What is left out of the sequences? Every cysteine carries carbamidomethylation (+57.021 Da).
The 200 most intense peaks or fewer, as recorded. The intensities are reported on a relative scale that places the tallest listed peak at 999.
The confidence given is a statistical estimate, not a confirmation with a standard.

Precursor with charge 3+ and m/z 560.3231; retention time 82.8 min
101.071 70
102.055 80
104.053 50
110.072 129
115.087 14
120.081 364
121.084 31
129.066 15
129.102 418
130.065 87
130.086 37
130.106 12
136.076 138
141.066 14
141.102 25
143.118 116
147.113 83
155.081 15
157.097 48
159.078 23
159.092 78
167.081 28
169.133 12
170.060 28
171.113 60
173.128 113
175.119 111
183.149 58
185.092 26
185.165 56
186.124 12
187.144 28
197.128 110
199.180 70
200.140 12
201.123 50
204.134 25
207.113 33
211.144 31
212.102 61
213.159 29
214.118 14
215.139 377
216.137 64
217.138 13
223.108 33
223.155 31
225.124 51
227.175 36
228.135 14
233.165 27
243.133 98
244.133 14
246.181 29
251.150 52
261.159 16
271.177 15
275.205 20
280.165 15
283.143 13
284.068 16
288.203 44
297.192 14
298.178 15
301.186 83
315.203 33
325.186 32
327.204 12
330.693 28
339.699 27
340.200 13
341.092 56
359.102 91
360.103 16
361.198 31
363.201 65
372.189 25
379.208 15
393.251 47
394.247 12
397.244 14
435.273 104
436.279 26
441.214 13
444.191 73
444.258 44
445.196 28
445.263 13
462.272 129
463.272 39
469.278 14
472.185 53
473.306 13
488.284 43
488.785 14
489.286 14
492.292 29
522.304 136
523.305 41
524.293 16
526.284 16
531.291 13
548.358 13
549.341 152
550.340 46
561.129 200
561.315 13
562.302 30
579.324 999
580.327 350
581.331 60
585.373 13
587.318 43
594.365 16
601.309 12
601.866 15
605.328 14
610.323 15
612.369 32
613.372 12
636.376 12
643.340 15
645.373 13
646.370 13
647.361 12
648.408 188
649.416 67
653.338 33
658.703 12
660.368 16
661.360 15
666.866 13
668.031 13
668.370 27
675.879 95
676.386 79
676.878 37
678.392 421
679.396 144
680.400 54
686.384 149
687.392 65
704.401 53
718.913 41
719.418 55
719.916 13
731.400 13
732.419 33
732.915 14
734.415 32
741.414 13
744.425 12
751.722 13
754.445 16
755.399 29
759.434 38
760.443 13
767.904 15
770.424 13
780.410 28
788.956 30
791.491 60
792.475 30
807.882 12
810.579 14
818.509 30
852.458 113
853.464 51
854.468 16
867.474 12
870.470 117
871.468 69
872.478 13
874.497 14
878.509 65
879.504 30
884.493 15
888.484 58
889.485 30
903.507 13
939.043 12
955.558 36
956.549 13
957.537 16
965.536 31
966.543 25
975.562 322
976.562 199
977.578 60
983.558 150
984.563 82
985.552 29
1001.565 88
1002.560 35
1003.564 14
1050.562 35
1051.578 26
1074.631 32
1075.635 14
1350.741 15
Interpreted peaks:
m/z 175.12: y1 +R
m/z 288.20: y2 +I
m/z 435.27: y3 +F
m/z 522.30: y4 +S
m/z 579.32: y5 +G
m/z 678.39: y6 +V
m/z 339.70: y6++
m/z 878.51: y8 +SL
m/z 975.56: y9 +P
m/z 488.28: y9++
m/z 1074.63: y10 +V
m/z 601.87: y11++ +K
m/z 718.91: y13++ +FS
m/z 243.13: b2 +EL
m/z 605.33: b5 +FSK
m/z 704.40: b6 +V
m/z 888.48: b8 +PS
m/z 1001.57: b9 +L
m/z 271.18: y2-NH3
m/z 562.30: y5-NH3
m/z 661.36: y6-NH3
m/z 330.69: y6-H2O++
m/z 636.38: y12-H2O++
m/z 225.12: b2-H2O
m/z 372.19: b3-H2O
m/z 587.32: b5-H2O
m/z 686.38: b6-H2O
m/z 870.47: b8-H2O
m/z 983.56: b9-H2O
m/z 102.06: a1
m/z 215.14: a2
m/z 129.10: int VG-CO
m/z 157.10: int VG
m/z 167.08: int PS-H2O
m/z 169.13: int VP-CO
m/z 173.13: int SL-CO
m/z 185.09: int PS
m/z 185.17: int LV-CO
m/z 197.13: int VP
m/z 201.12: int SL
m/z 213.16: int LV
m/z 233.17: int LF-CO
m/z 261.16: int LF
m/z 280.17: int PSL-H2O
m/z 297.19: int SKV-H2O
m/z 298.18: int PSL
m/z 315.20: int SKV
m/z 363.20: int FSK
m/z 397.24: int VPSL
m/z 462.27: int FSKV
m/z 120.08: imm(F)
m/z 121.08: imm(F) iso1
m/z 130.11: int VG-CO iso1
m/z 340.20: y6++ iso1
m/z 436.28: y3 iso1
m/z 463.27: int FSKV iso1
m/z 488.79: y9++ iso1
m/z 489.29: y9++ iso2
m/z 523.31: y4 iso1
m/z 580.33: y5 iso1
m/z 581.33: y5 iso2
m/z 679.40: y6 iso1
m/z 680.40: y6 iso2
m/z 687.39: b6-H2O iso1
m/z 719.42: y13++ iso1
m/z 719.92: y13++ iso2
m/z 871.47: b8-H2O iso1
m/z 872.48: b8-H2O iso2
m/z 889.49: b8 iso1
m/z 976.56: y9 iso1
m/z 984.56: b9-H2O iso1
m/z 1002.56: b9 iso1
m/z 1003.56: b9 iso2
m/z 1075.64: y10 iso1
Suggested sequence: ELFSKVPSLVGSFIR, 0.99
Molecular formula: C79H127N19O21
Monoisotopic mass: 1677.9454 Da
Precursor mass error: +1.2 ppm
Matched intensity: 60%
Cleavages seen: 12 of 14
Organism: Homo sapiens

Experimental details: Taxon: Homo sapiens. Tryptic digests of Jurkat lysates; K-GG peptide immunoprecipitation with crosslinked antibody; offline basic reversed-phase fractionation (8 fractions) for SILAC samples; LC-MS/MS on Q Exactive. Fragmentation | HCD.